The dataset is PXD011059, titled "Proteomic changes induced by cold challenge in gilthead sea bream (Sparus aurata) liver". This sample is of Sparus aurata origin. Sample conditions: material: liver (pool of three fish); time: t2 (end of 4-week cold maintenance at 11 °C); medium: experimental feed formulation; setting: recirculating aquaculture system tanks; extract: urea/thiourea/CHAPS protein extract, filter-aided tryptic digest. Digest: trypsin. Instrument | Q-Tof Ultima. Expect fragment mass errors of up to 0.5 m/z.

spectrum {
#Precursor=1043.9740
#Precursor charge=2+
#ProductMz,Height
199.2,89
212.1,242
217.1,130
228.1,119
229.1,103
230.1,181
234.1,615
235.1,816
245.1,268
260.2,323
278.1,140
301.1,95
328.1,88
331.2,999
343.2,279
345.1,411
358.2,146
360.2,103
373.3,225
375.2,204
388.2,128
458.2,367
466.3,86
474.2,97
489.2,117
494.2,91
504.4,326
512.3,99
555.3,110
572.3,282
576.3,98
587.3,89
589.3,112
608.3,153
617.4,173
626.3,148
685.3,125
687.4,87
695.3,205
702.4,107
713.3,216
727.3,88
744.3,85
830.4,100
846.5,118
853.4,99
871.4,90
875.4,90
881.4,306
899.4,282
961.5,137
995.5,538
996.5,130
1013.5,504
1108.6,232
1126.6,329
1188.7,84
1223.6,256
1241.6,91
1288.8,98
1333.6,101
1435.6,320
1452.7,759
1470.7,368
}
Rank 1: HPNYNSWNIDNDIMLIK (prob. 99%)
Formula: C93H139N25O28S
Theoretical neutral mass: 2085.9942 Da
Cleavages seen: 12 of 16
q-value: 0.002
Order not shown by the fragments: H1-P2, N3-Y4, N11-D12, I16-K17
Peak identities: 217.1 b2-H2O; 235.1 b2; 260.2 y2; 331.2 b3-H2O; 373.3 y3; 494.2 b4-H2O; 504.4 y4; 512.3 b4; 608.3 b5-H2O; 617.4 y5; 626.3 b5; 685.3 a6; 695.3 b6-H2O; 713.3 b6; 846.5 y7; 871.4 a7; 881.4 b7-H2O; 899.4 b7; 961.5 y8; 995.5 b8-H2O; 1013.5 b8; 1108.6 b9-H2O; 1126.6 b9; 1188.7 y10; 1223.6 b10-H2O; 1241.6 b10; 1452.7 b12-H2O; 1470.7 b12